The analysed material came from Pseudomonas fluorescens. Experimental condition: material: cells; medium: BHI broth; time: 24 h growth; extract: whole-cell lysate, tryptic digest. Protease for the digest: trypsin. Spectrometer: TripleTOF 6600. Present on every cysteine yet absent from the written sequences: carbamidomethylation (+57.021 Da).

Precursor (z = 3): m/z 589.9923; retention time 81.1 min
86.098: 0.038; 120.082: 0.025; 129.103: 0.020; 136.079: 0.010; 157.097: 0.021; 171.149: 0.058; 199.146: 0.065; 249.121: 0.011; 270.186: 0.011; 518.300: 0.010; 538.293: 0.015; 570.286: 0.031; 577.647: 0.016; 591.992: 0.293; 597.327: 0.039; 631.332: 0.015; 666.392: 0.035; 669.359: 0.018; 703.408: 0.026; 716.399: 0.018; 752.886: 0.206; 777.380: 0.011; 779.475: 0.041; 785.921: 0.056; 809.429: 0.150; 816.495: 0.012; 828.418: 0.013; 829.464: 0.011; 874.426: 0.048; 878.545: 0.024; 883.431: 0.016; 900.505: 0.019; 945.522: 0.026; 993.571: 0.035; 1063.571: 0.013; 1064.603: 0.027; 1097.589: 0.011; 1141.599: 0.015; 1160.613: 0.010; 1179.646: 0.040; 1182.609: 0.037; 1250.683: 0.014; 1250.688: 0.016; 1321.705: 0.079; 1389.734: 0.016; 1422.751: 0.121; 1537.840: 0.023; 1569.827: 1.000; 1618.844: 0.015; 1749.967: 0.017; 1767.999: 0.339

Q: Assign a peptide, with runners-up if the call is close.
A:
#1 VVFTAADADVIKTYVR	very high

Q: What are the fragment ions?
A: 86.10 immonium L/I; 120.08 immonium F; 171.15 a2; 199.15 b2; 249.12 int(FT); 518.30 b5; 538.29 y4; 666.39 y5; 779.48 y6; 878.55 y7; 993.57 y8; 1064.60 y9; 1179.65 y10; 1250.68 y11; 1321.71 y12; 1422.75 y13; 1569.83 y14

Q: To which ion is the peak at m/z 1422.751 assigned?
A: The peak at m/z 1422.751 is assigned to y13, which represents the last 13 residues (TAADADVIKTYVR), charge 1+.

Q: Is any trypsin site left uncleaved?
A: The chain stayed uncut after K12, which makes 1.